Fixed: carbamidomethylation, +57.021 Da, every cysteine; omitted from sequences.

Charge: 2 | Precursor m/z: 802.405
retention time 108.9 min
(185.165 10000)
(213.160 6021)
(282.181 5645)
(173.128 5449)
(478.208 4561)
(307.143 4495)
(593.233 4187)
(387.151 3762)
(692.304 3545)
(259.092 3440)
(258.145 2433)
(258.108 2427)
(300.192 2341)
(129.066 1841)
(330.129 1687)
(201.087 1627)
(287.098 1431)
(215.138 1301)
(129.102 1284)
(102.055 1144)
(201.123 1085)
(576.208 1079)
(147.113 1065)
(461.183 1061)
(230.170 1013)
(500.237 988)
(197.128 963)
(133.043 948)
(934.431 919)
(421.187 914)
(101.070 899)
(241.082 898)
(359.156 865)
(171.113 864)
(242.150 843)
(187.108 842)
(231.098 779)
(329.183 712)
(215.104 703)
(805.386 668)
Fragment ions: internal GA-CO = 101.070 | imm. E = 102.055 | internal GA = 129.066 | y1-H2O = 129.102 | imm. C(cam) = 133.043 | y1 = 147.113 | internal IG = 171.113 | internal SI-CO = 173.128 | a2 = 185.165 | internal VS = 187.108 | internal AE = 201.087 | internal SI = 201.123 | b2 = 213.160 | internal VD = 215.104 | internal EE-CO = 231.098 | internal EE-H2O = 241.082 | internal IGA = 242.150 | internal GAE = 258.108 | internal SIG = 258.145 | internal EE = 259.092 | b3-H2O = 282.181 | internal DGN = 287.098 | b3 = 300.192 | y2 = 307.143 | internal SIGA = 329.183 | internal AEE = 330.129 | internal GAEE = 387.151 | y3 = 421.187 | y4-NH3 = 461.183 | y4 = 478.208 | y5-NH3 = 576.208 | y5 = 593.233 | y6 = 692.304 | y7 = 805.386 | y8 = 934.431
Ranked matches:
1) LVSIGAEEIVDGNCK | 99%
PTMs: only the fixed ones; Elemental formula: C67H114N18O25S; Calculated monoisotopic mass: 1602.7923 Da; Intensity explained: 94%; Backbone bonds with an ion: 10 of 14; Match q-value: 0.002; Protein's organism: Mytilus galloprovincialis; Observed mass: 1602.795 Da

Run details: This sample is of Mytilus galloprovincialis origin. Hemolymph pools centrifuged into hemocytes and serum; urea/thiourea/CHAPS lysis, acetone precipitation, TCEP/IAA, trypsin digestion; TMT-10plex labelling (5 control, 5 infected), high-pH reversed-phase fractionation into 8 fractions; nanoLC-MS/MS on LTQ-Orbitrap Elite. The sample: run type: fraction series; material: hemocytes; tmt mix: 5 control and 5 Vibrio splendidus infected pools; fraction: high pH fraction 1. Cleaved with trypsin. The peptides were measured on LTQ Orbitrap Elite.